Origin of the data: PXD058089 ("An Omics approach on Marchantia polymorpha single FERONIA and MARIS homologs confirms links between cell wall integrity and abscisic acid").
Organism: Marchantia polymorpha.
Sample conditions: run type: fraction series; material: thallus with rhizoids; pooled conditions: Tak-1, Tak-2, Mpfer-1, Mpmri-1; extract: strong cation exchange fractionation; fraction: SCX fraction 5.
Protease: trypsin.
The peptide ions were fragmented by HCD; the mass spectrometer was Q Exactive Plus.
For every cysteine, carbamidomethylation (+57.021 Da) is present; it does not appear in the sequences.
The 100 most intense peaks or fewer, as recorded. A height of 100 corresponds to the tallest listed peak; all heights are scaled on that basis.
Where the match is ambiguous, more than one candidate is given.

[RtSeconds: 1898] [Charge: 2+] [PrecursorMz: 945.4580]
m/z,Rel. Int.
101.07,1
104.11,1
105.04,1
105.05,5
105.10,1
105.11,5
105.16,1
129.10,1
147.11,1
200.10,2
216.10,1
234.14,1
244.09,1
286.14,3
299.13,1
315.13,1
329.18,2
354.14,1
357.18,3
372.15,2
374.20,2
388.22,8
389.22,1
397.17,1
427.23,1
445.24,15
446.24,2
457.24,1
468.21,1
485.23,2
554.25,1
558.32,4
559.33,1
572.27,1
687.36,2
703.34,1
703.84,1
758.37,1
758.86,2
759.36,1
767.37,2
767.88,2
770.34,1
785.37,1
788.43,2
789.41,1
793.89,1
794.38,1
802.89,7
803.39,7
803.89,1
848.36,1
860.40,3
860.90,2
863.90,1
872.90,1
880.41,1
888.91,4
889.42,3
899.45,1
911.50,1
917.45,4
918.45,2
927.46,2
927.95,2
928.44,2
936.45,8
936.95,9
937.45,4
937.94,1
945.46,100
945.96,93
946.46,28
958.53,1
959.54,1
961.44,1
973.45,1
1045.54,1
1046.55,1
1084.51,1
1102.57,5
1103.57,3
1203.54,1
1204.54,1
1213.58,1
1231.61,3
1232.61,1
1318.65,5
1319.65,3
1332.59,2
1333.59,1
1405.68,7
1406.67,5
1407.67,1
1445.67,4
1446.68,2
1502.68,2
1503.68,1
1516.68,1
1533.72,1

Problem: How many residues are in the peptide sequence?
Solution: Length: 19 residues.

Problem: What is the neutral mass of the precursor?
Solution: First m/z − 1.00728, then × 2: 1888.901 Da.

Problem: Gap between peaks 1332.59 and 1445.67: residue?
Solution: Taking the difference yields 113.08, in agreement with leucine or isoleucine (L/I), residue mass 113.08.

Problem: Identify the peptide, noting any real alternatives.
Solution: IGDAQSSEGKETEIGPGSK 0.99

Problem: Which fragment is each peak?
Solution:
| m/z | ion |
|---|---|
| 101.07 | immonium Q |
| 129.10 | y1-H2O |
| 147.11 | y1 |
| 200.10 | internal-AQ |
| 216.10 | internal-QS |
| 234.14 | y2 |
| 244.09 | internal-GDA |
| 286.14 | b3 |
| 299.13 | internal-GPGS |
| 315.13 | internal-DAQ |
| 329.18 | a4 |
| 357.18 | b4 |
| 372.15 | internal-GDAQ |
| 388.22 | y4 |
| 389.22 | y4 iso1 |
| 427.23 | y5-H2O |
| 445.24 | y5 |
| 446.24 | y5 iso1 |
| 457.24 | a5 |
| 468.21 | b5-NH3 |
| 485.23 | b5 |
| 554.25 | b6-H2O |
| 558.32 | y6 |
| 559.33 | y6 iso1 |
| 572.27 | b6 |
| 687.36 | y7 |
| 703.34 | y14++ |
| 703.84 | y14++ iso1 |
| 758.37 | y15-H2O++ |
| 758.86 | y15-NH3++ |
| 759.36 | y15-NH3++ iso1 |
| 767.37 | y15++ |
| 767.88 | y15++ iso1 |
| 793.89 | y16-H2O++ |
| 794.38 | y16-H2O++ iso1 |
| 802.89 | y16++ |
| 803.39 | y16++ iso1 |
| 803.89 | y16++ iso2 |
| 860.40 | y17++ |
| 860.90 | y17++ iso1 |
| 880.41 | y18-NH3++ |
| 888.91 | y18++ |
| 889.42 | y18++ iso1 |
| 899.45 | y9-H2O |
| 917.45 | y9 |
| 918.45 | y9 iso1 |
| 936.45 | parent-H2O++ |
| 936.95 | parent-H2O++ iso1 |
| 937.45 | parent-H2O++ iso2 |
| 945.46 | parent++ |
| 945.96 | parent++ iso1 |
| 946.46 | parent++ iso2 |
| 973.45 | b10 |
| 1045.54 | y10 |
| 1046.55 | y10 iso1 |
| 1102.57 | y11 |
| 1103.57 | y11 iso1 |
| 1203.54 | b12 |
| 1204.54 | b12 iso1 |
| 1231.61 | y12 |
| 1232.61 | y12 iso1 |
| 1318.65 | y13 |
| 1319.65 | y13 iso1 |
| 1332.59 | b13 |
| 1333.59 | b13 iso1 |
| 1405.68 | y14 |
| 1445.67 | b14 |
| 1446.68 | b14 iso1 |
| 1502.68 | b15 |
| 1503.68 | b15 iso1 |
| 1533.72 | y15 |

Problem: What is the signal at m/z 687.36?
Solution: The m/z 687.36 peak is y7, meaning the last 7 residues (EIGPGSK), charge 1+.

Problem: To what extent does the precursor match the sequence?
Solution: We calculate m/z 945.4580, so the error is 0.0 ppm.

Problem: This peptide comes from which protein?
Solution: Ferredoxin thioredoxin reductase alpha chain domain-containing protein (AXG93_620s1110, A0A176VQQ7), residues 81 to 99 (not unique: other genes encoding it, 1).

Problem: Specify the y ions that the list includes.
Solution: y1, y2, y4, y5, y6, y7, y9, y10, y11, y12, y13, y14, y15, y16, y17 and y18.